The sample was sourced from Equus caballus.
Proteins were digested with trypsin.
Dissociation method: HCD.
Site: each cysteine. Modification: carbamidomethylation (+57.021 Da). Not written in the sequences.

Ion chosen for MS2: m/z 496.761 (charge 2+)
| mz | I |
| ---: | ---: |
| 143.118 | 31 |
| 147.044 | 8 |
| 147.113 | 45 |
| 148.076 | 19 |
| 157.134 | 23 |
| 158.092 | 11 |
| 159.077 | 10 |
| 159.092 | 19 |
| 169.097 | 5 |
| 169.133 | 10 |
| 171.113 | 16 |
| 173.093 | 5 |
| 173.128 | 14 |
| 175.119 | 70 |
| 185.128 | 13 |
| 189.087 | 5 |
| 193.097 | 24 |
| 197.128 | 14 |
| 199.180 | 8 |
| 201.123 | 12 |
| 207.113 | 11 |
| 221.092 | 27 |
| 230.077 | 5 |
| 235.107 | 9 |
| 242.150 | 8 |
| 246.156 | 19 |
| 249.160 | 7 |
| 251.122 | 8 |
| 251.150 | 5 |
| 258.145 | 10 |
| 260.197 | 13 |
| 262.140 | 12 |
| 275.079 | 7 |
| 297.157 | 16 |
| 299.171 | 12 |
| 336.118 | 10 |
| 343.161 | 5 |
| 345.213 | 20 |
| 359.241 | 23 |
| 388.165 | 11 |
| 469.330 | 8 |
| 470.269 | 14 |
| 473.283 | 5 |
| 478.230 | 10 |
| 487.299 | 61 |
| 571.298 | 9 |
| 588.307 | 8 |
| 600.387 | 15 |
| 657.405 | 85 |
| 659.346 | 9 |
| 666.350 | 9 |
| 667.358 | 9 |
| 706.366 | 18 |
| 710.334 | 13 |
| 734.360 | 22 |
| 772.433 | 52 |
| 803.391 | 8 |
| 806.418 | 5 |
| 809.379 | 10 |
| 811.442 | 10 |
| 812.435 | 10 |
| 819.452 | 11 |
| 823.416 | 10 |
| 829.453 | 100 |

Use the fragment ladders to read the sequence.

The precursor at m/z 496.761, charge 2+, has a neutral mass of 991.507 Da.

The y series goes from the C-terminus, and its starting value is water plus a proton (19.018):
y1 175.119: +156.101 = R
y2 246.156: +71.037 = A
y3 359.241: +113.085 = L/I
y4 487.299: +128.058 = Q
y5 600.387: +113.088 = L/I
y6 657.405: +57.018 = G
y7 772.433: +115.028 = D
y8 829.453: +57.020 = G
Whole peptide (MH+) minus the last y ion: 163.06 = Y

In the b series, reading runs from the N-terminus and begins at a proton (1.007):
b2 221.092: +220.085 = a gap that may be G + Y (this step gives no order)
b3 336.118: +115.026 = D

The matched sequence, YGDGIQLAR, has a theoretical mass of 991.509 Da. Telling L from I takes more than these masses.

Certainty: 99%
Identified fragments:
175.119 → y1
246.156 → y2
359.241 → y3
487.299 → y4
600.387 → y5
657.405 → y6
772.433 → y7
829.453 → y8
221.092 → b2
336.118 → b3
158.092 → y1-NH3
470.269 → y4-NH3
811.442 → y8-H2O
193.097 → a2
143.118 → internal GI-CO
157.134 → internal LA-CO
171.113 → internal GI
185.128 → internal LA
230.077 → internal GDG
242.150 → internal IQ
299.171 → internal GIQ
343.161 → internal GDGI